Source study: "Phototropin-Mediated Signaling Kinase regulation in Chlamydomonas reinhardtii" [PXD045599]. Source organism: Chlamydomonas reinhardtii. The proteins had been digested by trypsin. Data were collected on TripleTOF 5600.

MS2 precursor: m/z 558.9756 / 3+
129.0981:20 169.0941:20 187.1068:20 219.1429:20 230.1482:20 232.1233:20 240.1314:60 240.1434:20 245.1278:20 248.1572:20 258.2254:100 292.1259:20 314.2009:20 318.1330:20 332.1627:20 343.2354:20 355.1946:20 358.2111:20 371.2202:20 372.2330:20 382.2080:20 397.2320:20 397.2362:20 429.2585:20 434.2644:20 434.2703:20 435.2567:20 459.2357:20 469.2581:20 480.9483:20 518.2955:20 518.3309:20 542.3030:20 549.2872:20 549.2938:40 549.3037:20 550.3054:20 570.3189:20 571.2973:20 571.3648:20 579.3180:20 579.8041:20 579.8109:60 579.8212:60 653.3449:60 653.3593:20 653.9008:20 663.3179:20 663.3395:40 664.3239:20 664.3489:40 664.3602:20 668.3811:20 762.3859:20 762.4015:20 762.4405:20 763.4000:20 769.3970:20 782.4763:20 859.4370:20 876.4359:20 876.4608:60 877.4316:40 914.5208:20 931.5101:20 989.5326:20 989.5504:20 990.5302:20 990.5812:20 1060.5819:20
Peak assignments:
248.1572: y2
434.2644: y4
549.2872: y5
663.3395: y6
332.1627: y6^2
762.4015: y7
876.4359: y8
989.5326: y9
1060.5819: y10
579.3180: y11^2
518.2955: b5
240.1314: b3-H2O
668.3811: b7-H2O
230.1482: a3
990.5302: y9 isotope
Candidates:
1. GSLLFPAINVNDSVTK - 0.99
Elemental formula: C75H123N19O24; Theoretical neutral mass: 1673.8988 Da; Backbone bonds with an ion: 9 of 15; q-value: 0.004; Protein: Adenosylhomocysteinase (CHLRE_03g204250v5, A8IXE0); Protein positions: 219-234; Protein's organism: Chlamydomonas reinhardtii; Observed mass: 1673.905 Da; Order not fixed by the main ion series: G1-F5, S13-V14, T15-K16